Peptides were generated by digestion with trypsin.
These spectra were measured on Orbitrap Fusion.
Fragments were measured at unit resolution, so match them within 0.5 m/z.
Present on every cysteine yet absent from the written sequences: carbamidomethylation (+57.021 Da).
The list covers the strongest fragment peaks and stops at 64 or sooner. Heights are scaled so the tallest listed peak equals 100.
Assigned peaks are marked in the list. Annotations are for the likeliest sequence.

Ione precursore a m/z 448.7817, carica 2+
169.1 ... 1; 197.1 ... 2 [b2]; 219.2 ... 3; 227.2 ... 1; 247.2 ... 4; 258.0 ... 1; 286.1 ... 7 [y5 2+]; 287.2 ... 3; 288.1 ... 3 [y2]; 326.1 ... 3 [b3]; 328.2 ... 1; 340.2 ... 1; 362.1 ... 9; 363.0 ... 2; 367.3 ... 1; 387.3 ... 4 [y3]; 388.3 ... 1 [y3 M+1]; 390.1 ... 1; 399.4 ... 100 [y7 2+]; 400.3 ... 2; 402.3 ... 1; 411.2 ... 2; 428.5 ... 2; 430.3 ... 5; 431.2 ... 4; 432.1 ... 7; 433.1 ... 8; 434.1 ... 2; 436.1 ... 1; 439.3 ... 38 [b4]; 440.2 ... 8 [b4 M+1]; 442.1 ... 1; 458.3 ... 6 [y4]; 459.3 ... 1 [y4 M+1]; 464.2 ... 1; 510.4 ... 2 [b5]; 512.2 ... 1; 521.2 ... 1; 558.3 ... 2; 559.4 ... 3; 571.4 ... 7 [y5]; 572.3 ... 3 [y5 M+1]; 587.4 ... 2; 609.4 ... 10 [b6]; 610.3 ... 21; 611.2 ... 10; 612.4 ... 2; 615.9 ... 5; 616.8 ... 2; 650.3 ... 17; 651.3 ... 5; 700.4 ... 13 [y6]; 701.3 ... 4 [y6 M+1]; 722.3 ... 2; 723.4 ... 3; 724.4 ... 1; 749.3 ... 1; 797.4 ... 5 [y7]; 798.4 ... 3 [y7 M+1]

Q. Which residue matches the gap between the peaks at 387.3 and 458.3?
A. A residue mass of 71.0, that of alanine (A), matches the observed gap of 71.0.

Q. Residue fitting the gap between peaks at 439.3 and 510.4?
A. Taking the difference yields 71.1, in agreement with alanine (A), residue mass 71.0.

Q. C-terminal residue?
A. R = arginine.

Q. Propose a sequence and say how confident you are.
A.
#1 VPELAVLR 0.99